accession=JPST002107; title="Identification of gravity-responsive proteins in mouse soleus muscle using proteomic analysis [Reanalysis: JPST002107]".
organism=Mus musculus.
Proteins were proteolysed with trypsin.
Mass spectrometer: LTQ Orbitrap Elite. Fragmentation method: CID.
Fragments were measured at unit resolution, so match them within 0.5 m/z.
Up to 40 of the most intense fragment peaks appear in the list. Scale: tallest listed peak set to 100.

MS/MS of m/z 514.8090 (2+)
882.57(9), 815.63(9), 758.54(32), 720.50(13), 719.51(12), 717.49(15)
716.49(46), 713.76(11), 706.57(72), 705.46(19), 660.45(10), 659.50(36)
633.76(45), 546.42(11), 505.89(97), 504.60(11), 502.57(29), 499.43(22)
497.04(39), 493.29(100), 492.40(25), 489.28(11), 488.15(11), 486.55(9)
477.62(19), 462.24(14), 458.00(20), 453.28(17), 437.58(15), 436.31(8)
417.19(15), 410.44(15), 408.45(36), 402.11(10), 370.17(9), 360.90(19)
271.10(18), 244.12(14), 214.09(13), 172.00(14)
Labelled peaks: p-H2O(2+) 505.89; y6 716.49; y5 659.50; y7(2+) 408.45; y8(2+) 458.00; y6 M+1 717.49; y2-H2O 244.12; b3 214.09; y4 546.42; y5 M+1 660.45; y7 815.63; b5 370.17; b9 882.57; y9(2+) 486.55
Proposed sequence: GGVVGIK[+57.0215]VDK
Conf.: favoured, 65%
Observed mass: 1027.603 Da